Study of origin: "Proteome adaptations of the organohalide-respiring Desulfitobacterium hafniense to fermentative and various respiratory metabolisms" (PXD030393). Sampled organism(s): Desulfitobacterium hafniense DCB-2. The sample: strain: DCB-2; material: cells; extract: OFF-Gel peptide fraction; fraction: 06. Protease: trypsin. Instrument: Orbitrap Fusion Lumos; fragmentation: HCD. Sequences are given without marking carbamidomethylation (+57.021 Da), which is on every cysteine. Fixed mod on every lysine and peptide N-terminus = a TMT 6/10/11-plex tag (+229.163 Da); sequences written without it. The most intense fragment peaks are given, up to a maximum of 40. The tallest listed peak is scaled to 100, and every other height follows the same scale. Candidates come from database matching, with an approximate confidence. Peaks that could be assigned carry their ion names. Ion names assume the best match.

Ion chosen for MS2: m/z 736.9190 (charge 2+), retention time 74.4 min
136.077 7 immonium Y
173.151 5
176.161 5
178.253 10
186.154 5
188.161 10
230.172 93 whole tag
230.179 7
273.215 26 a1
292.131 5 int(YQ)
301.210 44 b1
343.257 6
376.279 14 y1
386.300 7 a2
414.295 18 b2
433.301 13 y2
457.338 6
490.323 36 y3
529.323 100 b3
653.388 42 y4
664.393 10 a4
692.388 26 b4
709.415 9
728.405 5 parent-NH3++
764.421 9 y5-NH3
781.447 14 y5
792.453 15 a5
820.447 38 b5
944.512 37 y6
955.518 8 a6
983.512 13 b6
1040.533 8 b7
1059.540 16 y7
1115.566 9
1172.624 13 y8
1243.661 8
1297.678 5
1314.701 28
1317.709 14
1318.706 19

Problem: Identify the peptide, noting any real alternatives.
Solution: ALDYQYGGK (confident, 99%)

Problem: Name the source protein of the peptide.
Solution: Prevent-host-death family protein (Dhaf_4056, B8FT50), residues 68 to 76.